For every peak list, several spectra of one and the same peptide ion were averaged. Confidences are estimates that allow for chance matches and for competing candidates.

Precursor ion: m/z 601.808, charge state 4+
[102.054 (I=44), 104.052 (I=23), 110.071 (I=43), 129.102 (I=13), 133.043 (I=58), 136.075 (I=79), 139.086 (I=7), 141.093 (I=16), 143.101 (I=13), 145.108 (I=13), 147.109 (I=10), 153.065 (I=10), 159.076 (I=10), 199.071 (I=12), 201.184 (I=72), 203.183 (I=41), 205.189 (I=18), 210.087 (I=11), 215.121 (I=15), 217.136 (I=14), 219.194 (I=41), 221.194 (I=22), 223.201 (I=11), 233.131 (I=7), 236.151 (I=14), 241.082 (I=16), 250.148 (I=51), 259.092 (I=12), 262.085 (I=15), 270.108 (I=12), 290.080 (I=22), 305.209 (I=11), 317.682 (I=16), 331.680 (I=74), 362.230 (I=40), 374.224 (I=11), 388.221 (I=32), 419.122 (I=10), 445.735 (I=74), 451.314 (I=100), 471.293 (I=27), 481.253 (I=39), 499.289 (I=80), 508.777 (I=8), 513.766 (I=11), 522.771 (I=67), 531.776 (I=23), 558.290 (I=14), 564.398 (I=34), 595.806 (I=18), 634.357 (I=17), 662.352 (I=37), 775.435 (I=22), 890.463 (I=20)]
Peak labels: {"y(1) +K[iTRAQ8plex]": 451.314, "y(2) +I": 564.398, "b(1) +[iTRAQ8plex]-G": 362.230, "b(2) +H": 499.289, "b(2)^2": 250.148, "b(3) +Y": 662.352, "b(3)^2": 331.680, "b(4) +L": 775.435, "b(4)^2": 388.221, "b(5) +N[Deamidated]": 890.463, "b(5)^2": 445.735, "b(6)^2 +A": 481.253, "b(7)^2 +T": 531.776, "b(9)^2 +AG": 595.806, "b(7)-18^2": 522.771, "b(8)-18^2": 558.290, "a(2)": 471.293, "a(3)": 634.357, "int GT": 159.076, "int EE-18": 241.082, "int EE": 259.092, "int TC[Carbamidomethyl]": 262.085, "int C[Carbamidomethyl]E": 290.080, "int C[Carbamidomethyl]EE": 419.122, "Imm-E": 102.054, "Imm-M": 104.052, "Imm-H": 110.071, "Imm-C(cam)": 133.043, "Imm-Y": 136.075, "whole tag": 305.209}
Proposed peptide: [iTRAQ8plex]-GHYLN[Deamidated]ATAGTC[Carbamidomethyl]EEMIK[iTRAQ8plex] (prob. 99%)
Modifications: an iTRAQ 8-plex tag on the N-terminus, deamidation on N5, carbamidomethylation on C11 and an iTRAQ 8-plex tag on K16 | Formula: C89[13C]14H166N26[15N]2O33S2 | Calculated monoisotopic mass: 2403.2024 Da | Cleavages seen: 10 of 15 | Stretches of unproven order: A8-G9, T10-M14

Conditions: Organism(s): Arabidopsis thaliana. Fragment ions were generated by HCD.